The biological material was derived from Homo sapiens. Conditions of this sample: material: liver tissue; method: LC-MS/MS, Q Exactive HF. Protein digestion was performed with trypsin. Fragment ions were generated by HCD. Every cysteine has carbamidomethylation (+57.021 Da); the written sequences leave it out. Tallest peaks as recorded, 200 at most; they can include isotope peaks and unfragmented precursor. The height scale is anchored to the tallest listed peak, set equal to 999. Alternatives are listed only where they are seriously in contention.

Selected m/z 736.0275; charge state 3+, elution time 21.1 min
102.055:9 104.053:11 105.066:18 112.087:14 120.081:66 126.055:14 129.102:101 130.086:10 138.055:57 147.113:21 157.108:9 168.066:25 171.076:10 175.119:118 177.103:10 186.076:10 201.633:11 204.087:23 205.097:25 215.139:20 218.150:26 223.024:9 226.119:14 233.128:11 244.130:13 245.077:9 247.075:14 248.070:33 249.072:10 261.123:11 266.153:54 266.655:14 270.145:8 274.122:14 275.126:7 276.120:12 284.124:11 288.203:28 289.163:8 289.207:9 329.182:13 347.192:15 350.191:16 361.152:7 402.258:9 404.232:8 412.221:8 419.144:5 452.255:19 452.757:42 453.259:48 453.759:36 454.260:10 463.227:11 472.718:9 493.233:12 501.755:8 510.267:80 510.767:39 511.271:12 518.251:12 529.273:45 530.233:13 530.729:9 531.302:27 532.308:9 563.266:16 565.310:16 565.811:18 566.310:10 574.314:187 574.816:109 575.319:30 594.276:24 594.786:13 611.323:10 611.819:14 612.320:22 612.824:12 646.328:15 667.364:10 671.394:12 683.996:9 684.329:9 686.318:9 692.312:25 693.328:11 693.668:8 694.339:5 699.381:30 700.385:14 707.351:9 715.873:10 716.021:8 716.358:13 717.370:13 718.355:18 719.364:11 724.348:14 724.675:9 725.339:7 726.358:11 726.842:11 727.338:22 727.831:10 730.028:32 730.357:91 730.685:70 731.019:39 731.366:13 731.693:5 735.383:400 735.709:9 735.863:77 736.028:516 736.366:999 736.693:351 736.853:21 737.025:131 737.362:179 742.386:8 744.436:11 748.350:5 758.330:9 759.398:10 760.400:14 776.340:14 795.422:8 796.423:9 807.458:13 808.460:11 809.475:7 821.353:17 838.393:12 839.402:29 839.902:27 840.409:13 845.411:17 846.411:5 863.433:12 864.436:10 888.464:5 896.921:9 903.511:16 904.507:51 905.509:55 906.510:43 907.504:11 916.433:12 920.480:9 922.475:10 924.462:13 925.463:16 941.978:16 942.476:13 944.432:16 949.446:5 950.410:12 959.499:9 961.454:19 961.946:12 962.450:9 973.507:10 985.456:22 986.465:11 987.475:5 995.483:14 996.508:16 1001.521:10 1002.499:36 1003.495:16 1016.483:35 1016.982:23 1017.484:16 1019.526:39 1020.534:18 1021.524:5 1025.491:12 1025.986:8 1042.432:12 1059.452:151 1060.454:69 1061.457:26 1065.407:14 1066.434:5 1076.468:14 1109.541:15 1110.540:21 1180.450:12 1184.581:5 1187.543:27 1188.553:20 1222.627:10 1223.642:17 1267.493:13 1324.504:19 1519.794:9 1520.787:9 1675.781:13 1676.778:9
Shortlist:
* KREDCSPADKPYIDEARR (almost certain, 99%)
Formula: C91H148N30O32S | Error: +0.5 ppm | Bonds covered: 13 of 17 | Protein: Carboxymethylenebutenolidase homolog (CMBL, Q96DG6) | Protein's organism: Homo sapiens | Measured neutral mass: 2205.061 Da | Residues whose order the peaks leave open: C5-S6, P7-A8, Y12-I13, A16-R17
Ions assigned: 175.119 -> y_1 +R, 402.258 -> y_3 +AR, 201.633 -> y_3 2+, 531.302 -> y_4 +E, 266.153 -> y_4 2+, 646.328 -> y_5 +D, 922.475 -> y_7 +YI, 1019.526 -> y_8 +P, 510.267 -> y_8 2+, 574.314 -> y_9 2+ +K, 715.873 -> y_12 2+ +PAD, 839.402 -> y_14 2+ +CS, 896.921 -> y_15 2+ +D, 961.454 -> y_16 2+ +E, 693.328 -> y_17 3+ +R, 529.273 -> b_4, 776.340 -> b_6 +CS, 944.432 -> b_8 +PA, 472.718 -> b_8 2+, 1059.452 -> b_9 +D, 530.233 -> b_9 2+, 1187.543 -> b_10 +K, 594.276 -> b_10 2+, 1675.781 -> b_14, 838.393 -> b_14 2+, 1016.483 -> b_17 2+ +EAR, 157.108 -> y_1-H2O, 742.386 -> y_6-NH3, 1001.521 -> y_8-H2O, 1002.499 -> y_8-NH3, 501.755 -> y_8-NH3 2+, 565.310 -> y_9-H2O 2+, 565.811 -> y_9-NH3 2+, 707.351 -> y_12-NH3 2+, 758.330 -> b_6-H2O, 1042.432 -> b_9-NH3, 916.433 -> a_8, 730.028 -> parent-H2O 3+, 730.357 -> parent-NH3 3+, 736.028 -> parent 3+, 233.128 -> internal PY-CO, 244.130 -> internal DK, 245.077 -> internal ED, 248.070 -> internal CS, 261.123 -> internal PY, 284.124 -> internal PAD, 412.221 -> internal PADK, 102.055 -> immonium E, 112.087 -> immonium R-NH3, 249.072 -> internal CS 13C, 266.655 -> y_4 2+ 13C, 510.767 -> y_8 2+ 13C, 511.271 -> y_8 2+ 13C2, 532.308 -> y_4 13C, 566.310 -> y_9-NH3 2+ 13C, 574.816 -> y_9 2+ 13C, 575.319 -> y_9 2+ 13C2, 693.668 -> y_17 3+ 13C, 730.685 -> parent-NH3 3+ 13C, 731.019 -> parent-NH3 3+ 13C2, 736.366 -> parent 3+ 13C, 839.902 -> y_14 2+ 13C, 840.409 -> y_14 2+ 13C2, 1003.495 -> y_8-NH3 13C, 1016.982 -> b_17 2+ 13C, 1017.484 -> b_17 2+ 13C2, 1020.534 -> y_8 13C, 1060.454 -> b_9 13C, 1061.457 -> b_9 13C2, 1188.553 -> b_10 13C, 1676.778 -> b_14 13C